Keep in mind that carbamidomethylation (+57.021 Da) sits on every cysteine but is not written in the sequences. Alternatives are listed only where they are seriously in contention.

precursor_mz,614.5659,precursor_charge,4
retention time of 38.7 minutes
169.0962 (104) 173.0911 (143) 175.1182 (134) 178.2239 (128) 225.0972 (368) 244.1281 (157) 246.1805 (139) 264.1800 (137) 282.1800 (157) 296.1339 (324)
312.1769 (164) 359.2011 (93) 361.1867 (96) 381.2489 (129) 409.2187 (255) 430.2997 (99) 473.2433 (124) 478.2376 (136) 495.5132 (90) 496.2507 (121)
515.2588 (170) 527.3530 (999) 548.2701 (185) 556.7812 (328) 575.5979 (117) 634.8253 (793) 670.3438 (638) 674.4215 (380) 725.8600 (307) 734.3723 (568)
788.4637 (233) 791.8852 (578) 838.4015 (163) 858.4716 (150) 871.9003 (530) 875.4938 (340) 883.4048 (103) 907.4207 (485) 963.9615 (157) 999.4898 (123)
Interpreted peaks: 527.3530 -> y5, 674.4215 -> y6, 225.0972 -> b2, 875.4938 -> y8, 296.1339 -> b3, 409.2187 -> b4, 788.4637 -> y7, 548.2701 -> b10^2, 838.4015 -> b8, 282.1800 -> int(PAI), 858.4716 -> y8-NH3, 246.1805 -> y2, 264.1800 -> y5^2, 478.2376 -> b5-H2O, 381.2489 -> int(PAIV), 496.2507 -> b5, 430.2997 -> y4
Interpretation: SHAISLNDKELNEESNFPAIVK - high
Theoretical neutral mass: 2454.2391 Da
Mass error: -1.9 ppm
Bond coverage: 12 of 21
Residues the ladder does not order: S1-H2, L6-D8, K9-E10, L11-E14, A19-I20, V21-K22

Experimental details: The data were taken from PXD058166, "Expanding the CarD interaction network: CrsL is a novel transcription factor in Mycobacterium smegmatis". Derived from Mycolicibacterium smegmatis. Recorded for this sample: material: cells; genotype: ApeB-FLAG; treatment: anhydrotetracycline induction; dose: 10 ng/mL anhydrotetracycline; time: stationary phase (24 h); medium: Middlebrook 7H9 with 0.2% glycerol and 0.05% Tween 80; extract: anti-FLAG immunoprecipitation eluate. Protein digestion was performed with trypsin. Run on Orbitrap Fusion Lumos, fragmented with HCD.